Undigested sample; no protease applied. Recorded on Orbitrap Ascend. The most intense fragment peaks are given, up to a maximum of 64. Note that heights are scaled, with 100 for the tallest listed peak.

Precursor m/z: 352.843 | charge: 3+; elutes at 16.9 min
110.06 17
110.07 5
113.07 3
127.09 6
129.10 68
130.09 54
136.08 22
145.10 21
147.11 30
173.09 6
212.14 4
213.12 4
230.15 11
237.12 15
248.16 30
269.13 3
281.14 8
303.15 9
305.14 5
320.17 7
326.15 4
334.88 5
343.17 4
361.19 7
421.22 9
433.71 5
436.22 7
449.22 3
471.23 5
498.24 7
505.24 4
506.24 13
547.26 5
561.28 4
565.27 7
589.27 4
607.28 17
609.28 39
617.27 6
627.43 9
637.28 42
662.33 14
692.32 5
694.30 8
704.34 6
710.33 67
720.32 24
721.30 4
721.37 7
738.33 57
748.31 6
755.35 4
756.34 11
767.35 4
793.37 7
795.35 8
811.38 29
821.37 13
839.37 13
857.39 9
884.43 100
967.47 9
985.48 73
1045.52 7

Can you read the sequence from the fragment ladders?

At charge 3+, a precursor m/z of 352.843 gives a neutral mass of 1055.507 Da.

y series, read from the C-terminus, starting from water plus a proton (19.018):
y1 147.11: +128.09 = K
y2 248.16: +101.05 = T
y4 436.22: +188.06 = possibly G + M, or S + T (order not shown)
y5 565.27: +129.05 = E
y6 721.37: +156.10 = R
y7 884.43: +163.06 = Y
y8 985.48: +101.05 = T
MH+ exceeds the last y ion by 71.03, corresponding to A

The steps fix ATYRE(188.06 Da)TK, where a mass stands for residues that they leave open.

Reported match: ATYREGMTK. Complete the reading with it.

- GM: calculated 188.062, observed 188.06
Total: 1055.507 Da calculated, 1055.507 Da from the precursor.

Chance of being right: 99%
Fragment ions: y1-H2O (129.10), y1-NH3 (130.09), immonium Y (136.08), a2 (145.10), y1 (147.11), b2 (173.09), y2-H2O (230.15), y2 (248.16), int. REG (343.17), y6²⁺ (361.19), int. TYR (421.22), y7-H2O²⁺ (433.71), y4 (436.22), int. YRE (449.22), int. YREG (506.24), y5-H2O (547.26), y5 (565.27), y6-NH3 (704.34), y6 (721.37), y7 (884.43), y8-H2O (967.47), y8 (985.48)